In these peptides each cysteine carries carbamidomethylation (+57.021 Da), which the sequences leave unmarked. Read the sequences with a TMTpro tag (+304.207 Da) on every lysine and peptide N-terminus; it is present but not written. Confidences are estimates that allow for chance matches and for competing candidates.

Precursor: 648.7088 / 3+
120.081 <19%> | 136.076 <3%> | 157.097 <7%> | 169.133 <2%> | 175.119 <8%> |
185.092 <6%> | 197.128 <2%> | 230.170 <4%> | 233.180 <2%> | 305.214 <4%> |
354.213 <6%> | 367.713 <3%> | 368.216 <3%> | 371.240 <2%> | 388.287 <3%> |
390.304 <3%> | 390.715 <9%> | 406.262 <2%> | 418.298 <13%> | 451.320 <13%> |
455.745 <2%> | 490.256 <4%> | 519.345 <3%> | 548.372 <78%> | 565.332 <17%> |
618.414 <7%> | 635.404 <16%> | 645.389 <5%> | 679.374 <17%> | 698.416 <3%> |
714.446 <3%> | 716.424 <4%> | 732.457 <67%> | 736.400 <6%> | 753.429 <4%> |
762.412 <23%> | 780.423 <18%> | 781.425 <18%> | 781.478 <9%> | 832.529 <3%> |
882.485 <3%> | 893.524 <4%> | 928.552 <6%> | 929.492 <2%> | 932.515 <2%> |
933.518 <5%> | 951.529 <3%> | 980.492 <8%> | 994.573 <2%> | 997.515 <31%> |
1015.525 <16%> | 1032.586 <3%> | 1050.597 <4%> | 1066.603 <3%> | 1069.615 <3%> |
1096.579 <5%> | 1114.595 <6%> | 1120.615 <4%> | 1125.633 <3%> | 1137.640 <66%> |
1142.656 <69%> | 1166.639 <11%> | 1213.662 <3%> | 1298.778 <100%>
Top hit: IM(ox)NTFSVVPSPK
Certainty: 0.99
Formula: C76[13C]14H148N16[15N]4O24S
Monoisotopic mass: 1943.1047 Da
Precursor error: -0.1 ppm
Backbone bonds with an ion: 8 of 11
Precursor neutral mass: 1943.105 Da
Order taken from the database: F5-V8
Fragment matches: 120.081 is imm. F; 157.097 is internal PS-CO; 169.133 is internal VP-CO; 185.092 is internal PS; 197.128 is internal VP; 305.214 is cleaved tag; 390.304 is a1; 418.298 is b1; 451.320 is y1; 548.372 is y2; 565.332 is b2; 635.404 is y3; 679.374 is b3; 714.446 is y4-H2O; 716.424 is b4-CH4SO; 732.457 is y4; 762.412 is b4-H2O; 780.423 is b4

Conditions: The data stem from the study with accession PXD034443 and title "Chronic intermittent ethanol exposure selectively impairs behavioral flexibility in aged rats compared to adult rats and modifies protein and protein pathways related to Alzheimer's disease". Species sampled: Rattus norvegicus. Conditions of this sample: material: hippocampus; time: young adult (8 weeks old at start); tmt mix: ethanol gavage and water gavage rats; fraction: 17. For digestion, trypsin was used. MS used: Q Exactive HF.